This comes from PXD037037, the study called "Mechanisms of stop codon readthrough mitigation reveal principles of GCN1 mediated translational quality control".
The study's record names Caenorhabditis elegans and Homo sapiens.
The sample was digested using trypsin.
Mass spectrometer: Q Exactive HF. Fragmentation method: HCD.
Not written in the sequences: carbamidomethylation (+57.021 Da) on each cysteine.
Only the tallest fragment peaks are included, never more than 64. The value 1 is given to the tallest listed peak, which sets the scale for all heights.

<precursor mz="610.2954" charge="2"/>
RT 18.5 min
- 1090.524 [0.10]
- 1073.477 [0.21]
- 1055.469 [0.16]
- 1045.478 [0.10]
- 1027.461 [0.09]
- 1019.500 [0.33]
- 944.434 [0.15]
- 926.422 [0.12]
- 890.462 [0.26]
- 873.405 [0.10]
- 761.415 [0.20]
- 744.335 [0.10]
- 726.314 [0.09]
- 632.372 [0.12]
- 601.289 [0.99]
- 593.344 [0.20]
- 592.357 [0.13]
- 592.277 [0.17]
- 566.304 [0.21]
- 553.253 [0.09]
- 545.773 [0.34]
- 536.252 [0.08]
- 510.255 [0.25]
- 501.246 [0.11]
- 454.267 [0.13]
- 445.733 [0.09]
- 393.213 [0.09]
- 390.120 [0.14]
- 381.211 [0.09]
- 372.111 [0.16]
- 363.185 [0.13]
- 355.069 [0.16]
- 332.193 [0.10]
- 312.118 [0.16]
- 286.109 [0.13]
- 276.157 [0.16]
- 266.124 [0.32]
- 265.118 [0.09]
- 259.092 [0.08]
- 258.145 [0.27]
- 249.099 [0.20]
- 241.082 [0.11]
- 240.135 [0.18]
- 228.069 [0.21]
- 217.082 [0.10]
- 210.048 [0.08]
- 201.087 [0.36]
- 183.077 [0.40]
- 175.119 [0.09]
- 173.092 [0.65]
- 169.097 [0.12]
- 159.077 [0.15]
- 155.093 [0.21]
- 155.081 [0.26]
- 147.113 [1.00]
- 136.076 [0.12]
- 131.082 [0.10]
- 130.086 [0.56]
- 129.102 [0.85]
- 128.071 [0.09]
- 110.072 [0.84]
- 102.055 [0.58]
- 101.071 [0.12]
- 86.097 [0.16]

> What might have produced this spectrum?
- EAEEERLSEK - 99%

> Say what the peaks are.
mz,ion
86.097,immonium L/I
102.055,a1
129.102,y1-H2O
130.086,y1-NH3
147.113,y1
173.092,a2
183.077,b2-H2O
201.087,b2
217.082,int. SE
241.082,int. EE-H2O
258.145,y2-H2O
259.092,int. EE
276.157,y2
312.118,b3-H2O
363.185,y3
381.211,y6 2+
445.733,y7 2+
501.246,y8-H2O 2+
510.255,y8 2+
545.773,y9 2+
601.289,p-H2O 2+
632.372,y5
761.415,y6
890.462,y7
926.422,b8-H2O
944.434,b8
1019.500,y8
1045.478,a9
1055.469,b9-H2O
1073.477,b9

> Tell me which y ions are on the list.
y1, y2, y3, y5, y6, y7, y8 and y9.

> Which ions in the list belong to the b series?
b2, b8 and b9.

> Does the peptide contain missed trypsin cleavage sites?
1, located after R6.

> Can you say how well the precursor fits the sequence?
The theoretical m/z is 610.2937, which gives an error of +2.8 ppm.